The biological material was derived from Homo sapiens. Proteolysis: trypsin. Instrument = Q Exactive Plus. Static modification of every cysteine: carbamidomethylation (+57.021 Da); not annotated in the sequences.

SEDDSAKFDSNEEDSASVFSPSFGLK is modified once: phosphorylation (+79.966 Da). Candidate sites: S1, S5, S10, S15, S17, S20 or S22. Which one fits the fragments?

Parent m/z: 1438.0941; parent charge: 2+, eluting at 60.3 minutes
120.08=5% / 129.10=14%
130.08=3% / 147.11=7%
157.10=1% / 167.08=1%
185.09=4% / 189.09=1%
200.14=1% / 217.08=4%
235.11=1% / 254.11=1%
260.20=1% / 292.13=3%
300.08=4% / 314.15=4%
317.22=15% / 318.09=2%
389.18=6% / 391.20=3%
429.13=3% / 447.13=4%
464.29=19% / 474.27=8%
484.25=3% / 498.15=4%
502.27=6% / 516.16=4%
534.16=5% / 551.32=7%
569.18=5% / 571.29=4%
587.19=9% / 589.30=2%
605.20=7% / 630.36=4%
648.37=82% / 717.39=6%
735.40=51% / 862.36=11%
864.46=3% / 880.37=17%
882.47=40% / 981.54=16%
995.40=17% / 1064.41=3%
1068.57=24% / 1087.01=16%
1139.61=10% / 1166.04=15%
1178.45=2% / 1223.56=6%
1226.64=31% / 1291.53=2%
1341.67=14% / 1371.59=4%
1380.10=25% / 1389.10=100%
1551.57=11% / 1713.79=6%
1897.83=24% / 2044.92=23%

Judged by b6 at 605.20, b8 at 880.37 and b9 at 995.40, the fit is to S10 and not to S5. y12 at 1226.64, y13 at 1341.67 and y16 at 1713.79 will fit S10 but will not fit S15. The observation of y10 at 1068.57, y12 at 1226.64 and y13 at 1341.67 is consistent with S10 and inconsistent with S17. The answer is S10, corresponding to SEDDSAKFDS(+79.97)NEEDSASVFSPSFGLK.

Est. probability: 99%
Peak identities: 120.08 imm. F, 129.10 y1-H2O, 130.08 y1-NH3, 147.11 y1, 157.10 SP-CO internal, 167.08 SP-H2O internal, 185.09 SP internal, 189.09 a2, 200.14 AK internal, 217.08 b2, 235.11 FS internal, 260.20 y2, 292.13 SFG internal, 300.08 DDS-H2O internal, 317.22 y3, 318.09 DDS internal, 389.18 PSFG internal, 391.20 KFD internal, 429.13 b4-H2O, 447.13 b4, 464.29 y4, 502.27 PSFGL internal, 516.16 b5-H2O, 534.16 b5, 551.32 y5, 587.19 b6-H2O, 605.20 b6, 630.36 y6-H2O, 648.37 y6, 717.39 y7-H2O, 735.40 y7, 862.36 b8-H2O, 864.46 y8-H2O, 880.37 b8, 882.47 y8, 981.54 y9, 995.40 b9, 1064.41 b10-H3PO4, 1068.57 y10, 1087.01 y20-H3PO4²⁺, 1139.61 y11, 1166.04 y22-H3PO4²⁺, 1178.45 b11-H3PO4, 1223.56 y23-H3PO4²⁺, 1226.64 y12, 1341.67 y13, 1389.10 p-H3PO4²⁺, 1551.57 b14-H3PO4, 1713.79 y16, 1897.83 y18-H3PO4, 2044.92 y19-H3PO4